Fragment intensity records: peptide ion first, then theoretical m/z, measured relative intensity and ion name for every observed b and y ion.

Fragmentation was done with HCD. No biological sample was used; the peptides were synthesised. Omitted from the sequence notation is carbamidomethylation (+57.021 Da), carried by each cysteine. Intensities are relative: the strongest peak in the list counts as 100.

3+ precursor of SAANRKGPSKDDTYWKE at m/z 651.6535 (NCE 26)
148.060 5% "y1"; 159.076 4% "b2"; 276.155 21% "y2"; 462.235 5% "y3";
499.281 12% "b10++"; 556.794 5% "b11++"; 614.307 14% "b12++"; 625.298 1% "y4";
628.353 4% "b6"; 634.793 2% "y10++"; 663.304 3% "y11++"; 664.831 3% "b13++";
685.374 2% "b7"; 726.346 5% "y5"; 727.352 3% "y12++"; 746.363 36% "b14++";
805.402 1% "y13++"; 839.403 100% "b15++"; 841.373 3% "y6"; 862.424 1% "y14++";
897.942 6% "y15++"; 903.450 7% "b16++"; 956.400 4% "y7"

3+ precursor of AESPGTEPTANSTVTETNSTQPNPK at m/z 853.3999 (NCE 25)
201.087 16% "b2"; 244.166 35% "y2"; 288.119 23% "b3"; 455.261 100% "y4";
543.241 9% "b6"; 583.320 8% "y5"; 608.794 6% "y11++"; 672.284 85% "b7";
684.367 28% "y6"; 771.400 37% "y7"; 885.442 47% "y8"; 941.421 20% "b10";
943.958 46% "y18++"; 986.490 56% "y9"; 1008.479 7% "y19++"; 1115.533 27% "y10";
1136.040 19% "y22++"; 1216.580 57% "y11"; 1243.544 9% "b13"; 1315.649 9% "y12";
1342.612 24% "b14"

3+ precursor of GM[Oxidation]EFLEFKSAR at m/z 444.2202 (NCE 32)
175.119 62% "y1"; 205.064 21% "b2"; 231.145 9% "y4++"; 246.156 9% "y2";
304.679 44% "y5++"; 333.188 100% "y3"; 334.107 4% "b3"; 369.201 13% "y6++";
425.743 44% "y7++"; 461.283 54% "y4"; 499.277 27% "y8++"; 563.798 23% "y9++";
608.352 65% "y5"; 737.394 54% "y6"; 850.478 25% "y7"; 997.547 1% "y8"

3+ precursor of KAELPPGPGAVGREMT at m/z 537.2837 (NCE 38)
120.066 100% "y1"; 200.139 20% "b2"; 329.182 5% "b3"; 442.266 19% "b4";
459.229 4% "y9++"; 539.319 5% "b5"; 584.793 2% "y12++"; 593.271 12% "y5";
692.340 9% "y6"; 693.393 9% "b7"; 763.377 8% "y7"; 820.398 15% "y8";
847.467 4% "b9"; 917.451 3% "y9"; 974.472 6% "y10"

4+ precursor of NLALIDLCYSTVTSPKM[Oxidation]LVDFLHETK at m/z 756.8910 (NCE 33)
147.113 19% "y1"; 228.134 100% "b2"; 248.160 7% "y2"; 299.171 86% "b3";
377.203 7% "y3"; 412.255 20% "b4"; 514.262 22% "y4"; 551.301 3% "y9++";
627.346 11% "y5"; 640.366 4% "b6"; 650.340 4% "y17+++"; 737.392 12% "y12++";
774.414 19% "y6"; 780.908 6% "y13++"; 831.432 11% "y14++"; 880.966 7% "y15++";
889.441 20% "y7"; 913.481 6% "b8"; 931.490 13% "y16++"; 975.006 22% "y17++";
988.510 6% "y8"; 1056.538 16% "y18++"; 1101.594 7% "y9"; 1136.553 19% "y19++";
1250.609 16% "y21++"; 1473.777 8% "y12"; 1560.809 4% "y13"

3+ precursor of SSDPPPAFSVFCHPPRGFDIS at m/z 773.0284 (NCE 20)
110.071 1% "imm(H)"; 175.071 20% "b2"; 290.098 32% "b3"; 387.151 17% "b4";
444.732 2% "y8++"; 484.204 5% "b5"; 716.346 5% "y12++"; 833.396 2% "y14++";
868.914 2% "y15++"; 888.457 6% "y8"; 917.441 29% "y16++"; 965.967 84% "y17++";
992.462 6% "b18++"; 1014.493 100% "y18++"; 1072.007 23% "y19++"

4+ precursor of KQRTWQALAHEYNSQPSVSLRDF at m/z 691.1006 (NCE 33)
166.086 11% "y1"; 219.111 1% "y3++"; 281.113 2% "y2"; 319.169 1% "y5++";
350.698 1% "b5++"; 368.703 1% "y6++"; 407.560 8% "b10+++"; 413.262 2% "b3";
414.727 3% "b6++"; 437.214 7% "y3"; 450.246 5% "b7++"; 450.574 19% "b11+++";
460.745 50% "y8++"; 504.928 9% "b12+++"; 506.788 6% "b8++"; 542.307 8% "b9++";
542.943 27% "b13+++"; 550.298 11% "y4"; 571.953 34% "b14+++"; 610.836 23% "b10++";
614.640 6% "b15+++"; 637.330 57% "y5"; 675.357 42% "b11++"; 700.389 2% "b5";
736.399 34% "y6"; 756.889 21% "b12++"; 813.910 25% "b13++"; 823.431 43% "y7";
828.448 3% "b6"; 857.426 25% "b14++"; 899.485 5% "b7"; 920.484 100% "y8";
1012.569 5% "b8"; 1031.503 3% "y18++"; 1083.606 10% "b9"; 1220.665 2% "b10"

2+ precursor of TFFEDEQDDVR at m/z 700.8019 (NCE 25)
175.119 9% "y1"; 249.123 76% "b2"; 274.187 23% "y2"; 389.214 6% "y3";
396.192 16% "b3"; 438.688 1% "y7++"; 503.210 1% "y8++"; 504.241 9% "y4";
525.234 7% "b4"; 576.744 45% "y9++"; 632.300 16% "y5"; 640.261 4% "b5";
650.278 6% "y10++"; 761.342 19% "y6"; 769.304 1% "b6"; 876.369 56% "y7";
897.362 1% "b7"; 1005.412 52% "y8"; 1012.389 1% "b8"; 1127.416 3% "b9";
1152.480 100% "y9"; 1226.485 1% "b10"; 1299.549 1% "y10"